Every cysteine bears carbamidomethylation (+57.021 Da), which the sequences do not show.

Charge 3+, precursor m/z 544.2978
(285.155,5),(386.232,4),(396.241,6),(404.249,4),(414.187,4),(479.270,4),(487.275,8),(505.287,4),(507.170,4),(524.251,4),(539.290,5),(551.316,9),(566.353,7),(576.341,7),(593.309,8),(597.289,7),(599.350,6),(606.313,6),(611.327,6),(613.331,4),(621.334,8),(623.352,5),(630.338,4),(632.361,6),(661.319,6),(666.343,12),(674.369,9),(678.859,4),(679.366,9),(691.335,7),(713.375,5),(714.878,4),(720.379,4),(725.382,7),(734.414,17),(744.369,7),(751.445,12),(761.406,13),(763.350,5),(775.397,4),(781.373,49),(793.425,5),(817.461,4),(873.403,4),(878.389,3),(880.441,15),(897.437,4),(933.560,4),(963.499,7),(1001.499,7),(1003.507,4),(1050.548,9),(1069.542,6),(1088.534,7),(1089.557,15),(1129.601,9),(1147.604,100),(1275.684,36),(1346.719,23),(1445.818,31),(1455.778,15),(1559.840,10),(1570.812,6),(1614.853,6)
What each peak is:
y3: 404.249
y4: 551.316
y5: 666.343
y6: 781.373
y7: 880.441
y9: 1050.548
y10: 1147.604
y11: 1275.684
y12: 1346.719
y13: 1445.818
y14: 1559.840
b3: 285.155
b8: 751.445
y6-H2O: 763.350
y10-H2O: 1129.601
y13-NH3 2+: 714.878
b7-NH3: 621.334
b8-NH3: 734.414
DDFE internal: 507.170
PGLVDD internal: 597.289
Proposed peptides:
* ANVAKPGLVDDFEKK: very strong
PTMs: none
Molecular formula: C73H119N19O23
Calculated mass: 1629.8726 Da
Precursor mass error: -0.6 ppm
Bonds covered: 11 of 14
From protein: ATP synthase peripheral stalk subunit d, mitochondrial (Atp5pd, Q9DCX2)
Protein positions: 59-73
Observed mass: 1629.872 Da

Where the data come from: The specimen is from Mus musculus. Enzymatic digestion was performed using trypsin. Instrument for these spectra: timsTOF Pro.